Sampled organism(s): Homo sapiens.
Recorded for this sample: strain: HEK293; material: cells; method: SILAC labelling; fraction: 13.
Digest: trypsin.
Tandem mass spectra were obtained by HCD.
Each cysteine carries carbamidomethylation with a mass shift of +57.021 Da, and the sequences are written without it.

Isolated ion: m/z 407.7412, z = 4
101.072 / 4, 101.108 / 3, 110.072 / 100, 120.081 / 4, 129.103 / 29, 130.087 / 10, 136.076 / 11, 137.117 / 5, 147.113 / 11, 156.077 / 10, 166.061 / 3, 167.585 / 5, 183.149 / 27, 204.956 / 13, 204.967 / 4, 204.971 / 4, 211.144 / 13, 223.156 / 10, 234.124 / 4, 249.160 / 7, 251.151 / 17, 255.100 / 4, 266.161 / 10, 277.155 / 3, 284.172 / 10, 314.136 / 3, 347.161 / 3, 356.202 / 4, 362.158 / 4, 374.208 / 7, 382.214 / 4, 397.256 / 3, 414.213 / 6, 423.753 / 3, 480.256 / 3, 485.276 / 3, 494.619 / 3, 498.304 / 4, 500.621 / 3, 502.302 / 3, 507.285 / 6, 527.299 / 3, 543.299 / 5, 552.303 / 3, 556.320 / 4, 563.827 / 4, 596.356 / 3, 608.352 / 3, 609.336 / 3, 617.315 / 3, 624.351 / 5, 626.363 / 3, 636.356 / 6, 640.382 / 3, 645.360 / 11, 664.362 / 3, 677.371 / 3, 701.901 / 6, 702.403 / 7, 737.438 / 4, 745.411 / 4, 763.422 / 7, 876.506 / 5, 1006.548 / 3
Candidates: {"KPLYLHLHQTLHK": "99%"}
PTMs: none
Elemental formula: C77H122N22O17
Theoretical neutral mass: 1626.9358 Da
Matched intensity: 79%
Bond coverage: 12 of 12
Measured neutral mass: 1626.936 Da
Marked peaks: imm(H) at 110.072; y1-H2O at 129.103; int. PL-CO at 183.149; int. LH at 251.151; int. PL at 211.144; imm(Y) at 136.076; y1 at 147.113; y10++ at 645.360; y2 at 284.172; y1-NH3 at 130.087; int. LH-CO at 223.156; y2-H2O at 266.161; y6 at 763.422; y11++ M+1 at 702.403; int. PLY at 374.208; int. LY-CO at 249.160; y8++ at 507.285; y11++ at 701.901; int. YLH at 414.213; y10-H2O++ at 636.356; y7 at 876.506; int. PLYLH at 624.351; int. PLYLHL at 737.438; y6-H2O at 745.411; y9++ at 563.827; y6++ at 382.214; y4 at 498.304; imm(Q) at 101.072; y5 at 626.363; int. LYLH at 527.299; a1 at 101.108; b12+++ at 494.619; y12+++ at 500.621; y3 at 397.256; b4 at 502.302; y5-H2O at 608.352; y5-NH3 at 609.336; int. LHQT at 480.256; int. LY at 277.155; b4-NH3 at 485.276